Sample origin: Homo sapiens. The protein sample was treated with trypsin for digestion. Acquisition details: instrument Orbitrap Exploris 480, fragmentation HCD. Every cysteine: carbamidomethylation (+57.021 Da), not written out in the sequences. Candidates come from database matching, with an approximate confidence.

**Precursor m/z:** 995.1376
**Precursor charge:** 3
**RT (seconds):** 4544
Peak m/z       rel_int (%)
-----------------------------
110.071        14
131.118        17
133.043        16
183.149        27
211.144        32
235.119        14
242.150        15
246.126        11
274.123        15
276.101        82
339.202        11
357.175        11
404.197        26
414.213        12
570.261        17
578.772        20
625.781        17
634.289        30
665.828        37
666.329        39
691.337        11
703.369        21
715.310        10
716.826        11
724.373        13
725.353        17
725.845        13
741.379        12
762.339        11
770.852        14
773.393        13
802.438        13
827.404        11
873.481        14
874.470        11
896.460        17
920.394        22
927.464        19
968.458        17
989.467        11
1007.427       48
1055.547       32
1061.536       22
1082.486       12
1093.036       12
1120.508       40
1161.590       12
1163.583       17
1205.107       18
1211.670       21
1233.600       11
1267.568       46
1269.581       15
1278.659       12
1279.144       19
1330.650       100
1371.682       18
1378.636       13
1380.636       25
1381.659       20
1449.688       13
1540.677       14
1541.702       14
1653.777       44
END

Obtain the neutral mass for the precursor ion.
In daltons, 2982.391, from (m/z − 1.00728) × 3.

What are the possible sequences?
IYHPNVDENGQICLPIISSENWKPC
Confidence: confident

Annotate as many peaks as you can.
- 110.071: imm H
- 133.043: imm C(cam)
- 183.149: internal LP-28
- 211.144: internal LP
- 235.119: internal HP
- 242.150: internal QI
- 246.126: internal IC-28
- 274.123: internal IC
- 276.101: y2
- 404.197: y3
- 414.213: b3
- 570.261: b10(2+)
- 625.781: b11-17(2+)
- 634.289: b11(2+)
- 665.828: y11(2+)
- 666.329: y11(2+) M+1
- 724.373: b6
- 762.339: b13-17(2+)
- 770.852: b13(2+)
- 827.404: b14(2+)
- 920.394: y7
- 968.458: b8
- 989.467: p-17(3+)
- 1007.427: y8
- 1082.486: b9
- 1120.508: y9
- 1233.600: y10
- 1267.568: b11
- 1330.650: y11
- 1380.636: b12
- 1540.677: b13
- 1653.777: b14

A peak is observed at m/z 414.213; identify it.
The signal at m/z 414.213 is annotated b3: the first 3 residues (IYH), charge 1+.

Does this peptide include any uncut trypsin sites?
No, none.

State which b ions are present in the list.
b3, b6, b8, b9, b10, b11, b12, b13 and b14.

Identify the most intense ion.
Ion y11 is the peak at m/z 1330.650: the last 11 residues (PIISSENWKPC), charge 1+.